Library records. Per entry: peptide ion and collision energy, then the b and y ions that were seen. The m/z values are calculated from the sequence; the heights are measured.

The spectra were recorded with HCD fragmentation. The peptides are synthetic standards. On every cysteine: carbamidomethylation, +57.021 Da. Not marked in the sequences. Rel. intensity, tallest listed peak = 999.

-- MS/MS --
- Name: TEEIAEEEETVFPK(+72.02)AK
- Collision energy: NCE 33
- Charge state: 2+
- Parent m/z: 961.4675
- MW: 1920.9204
- 147.11 (31) <y1>
- 218.15 (41) <y2>
- 231.10 (442) <b2>
- 360.14 (573) <b3>
- 418.27 (70) <y3>
- 473.22 (76) <b4>
- 515.32 (999) <y4>
- 544.26 (47) <b5>
- 662.39 (410) <y5>
- 673.30 (35) <b6>
- 761.46 (80) <y6>
- 802.35 (35) <b7>
- 846.42 (8) <y14^2>
- 862.50 (119) <y7>
- 931.39 (17) <b8>
- 991.55 (115) <y8>
- 1060.43 (8) <b9>
- 1120.59 (126) <y9>
- 1249.63 (137) <y10>
- 1378.67 (135) <y11>
- 1449.71 (169) <y12>
- 1562.79 (25) <y13>

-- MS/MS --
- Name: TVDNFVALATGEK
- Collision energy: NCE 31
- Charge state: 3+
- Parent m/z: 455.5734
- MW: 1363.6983
- 147.11 (196) <y1>
- 201.12 (617) <b2>
- 276.16 (106) <y2>
- 309.68 (3) <y6^2>
- 316.15 (85) <b3>
- 333.18 (220) <y3>
- 345.20 (27) <y7^2>
- 430.19 (239) <b4>
- 434.22 (488) <y4>
- 505.26 (619) <y5>
- 577.26 (525) <b5>
- 618.35 (438) <y6>
- 676.33 (50) <b6>
- 689.38 (999) <y7>
- 747.37 (52) <b7>
- 788.45 (69) <y8>
- 860.45 (4) <b8>
- 935.52 (12) <y9>

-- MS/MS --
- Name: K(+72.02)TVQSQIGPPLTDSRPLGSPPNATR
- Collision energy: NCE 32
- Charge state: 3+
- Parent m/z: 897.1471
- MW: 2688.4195
- 175.12 (301) <y1>
- 201.12 (72) <b3^2>
- 276.17 (101) <y2>
- 302.17 (126) <b2>
- 347.20 (11) <y3>
- 401.24 (204) <b3>
- 429.24 (35) <b7^2>
- 461.25 (28) <y4>
- 506.28 (6) <b9^2>
- 529.30 (18) <b4>
- 616.33 (56) <b5>
- 626.84 (202) <y12^2>
- 655.35 (10) <y6>
- 684.35 (151) <y13^2>
- 799.41 (18) <y8>
- 839.95 (124) <y16^2>
- 857.47 (42) <b7>
- 888.47 (307) <y17^2>
- 889.48 (256) <b16^2>
- 912.49 (6) <y9>
- 916.98 (999) <y18^2>
- 973.53 (113) <y19^2>
- 974.53 (233) <b18^2>
- 1009.54 (44) <y10>
- 1037.56 (99) <y20^2>
- 1081.07 (416) <y21^2>
- 1145.10 (212) <y22^2>
- 1194.64 (355) <y23^2>
- 1221.68 (19) <b11>
- 1252.68 (41) <y12>

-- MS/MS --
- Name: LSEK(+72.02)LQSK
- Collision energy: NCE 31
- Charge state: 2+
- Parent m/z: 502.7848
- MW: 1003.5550
- 147.11 (233) <y1>
- 201.12 (360) <b2>
- 234.14 (280) <y2>
- 330.17 (93) <b3>
- 362.20 (246) <y3>
- 446.24 (118) <y7^2>
- 475.29 (298) <y4>
- 530.28 (66) <b4>
- 675.40 (448) <y5>
- 804.45 (621) <y6>
- 891.48 (999) <y7>

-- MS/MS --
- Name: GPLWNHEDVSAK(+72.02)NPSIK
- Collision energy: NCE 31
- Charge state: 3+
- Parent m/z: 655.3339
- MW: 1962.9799
- 147.11 (399) <y1>
- 155.08 (999) <b2>
- 260.20 (118) <y2>
- 268.17 (185) <b3>
- 347.23 (51) <y3>
- 353.18 (37) <b6^2>
- 379.72 (97) <y6^2>
- 415.24 (115) <y7^2>
- 417.70 (26) <b7^2>
- 444.28 (867) <y4>
- 454.24 (128) <b4>
- 458.76 (77) <y8^2>
- 475.21 (131) <b8^2>
- 508.29 (19) <y9^2>
- 524.75 (35) <b9^2>
- 558.32 (386) <y5>
- 568.26 (127) <b10^2>
- 603.78 (7) <b11^2>
- 698.86 (175) <y12^2>
- 703.84 (43) <b12^2>
- 705.35 (54) <b6>
- 755.88 (104) <y13^2>
- 758.44 (374) <y6>
- 760.86 (9) <b13^2>
- 829.48 (408) <y7>
- 834.39 (15) <b7>
- 848.92 (289) <y14^2>
- 852.90 (13) <b15^2>
- 905.46 (266) <y15^2>
- 909.44 (5) <b16^2>
- 916.51 (645) <y8>
- 949.42 (244) <b8>
- 1015.58 (118) <y9>
- 1048.48 (121) <b9>
- 1130.61 (119) <y10>
- 1135.52 (38) <b10>
- 1206.55 (126) <b11>
- 1259.65 (109) <y11>
- 1396.71 (9) <y12>
- 1406.67 (9) <b12>
- 1510.75 (3) <y13>
- 1520.71 (5) <b13>

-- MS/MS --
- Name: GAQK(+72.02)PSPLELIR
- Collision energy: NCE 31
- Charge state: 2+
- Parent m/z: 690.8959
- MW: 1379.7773
- 129.07 (160) <b2>
- 175.12 (317) <y1>
- 257.12 (260) <b3>
- 288.20 (60) <y2>
- 370.74 (8) <y6^2>
- 401.29 (62) <y3>
- 426.23 (42) <b8^2>
- 457.24 (229) <b4>
- 462.78 (49) <y8^2>
- 530.33 (11) <y4>
- 547.30 (1) <b10^2>
- 562.84 (38) <y9^2>
- 662.39 (38) <y11^2>
- 740.47 (74) <y6>
- 827.50 (59) <y7>
- 851.46 (9) <b8>
- 924.55 (999) <y8>
- 980.50 (2) <b9>
- 1124.67 (110) <y9>
- 1252.73 (3) <y10>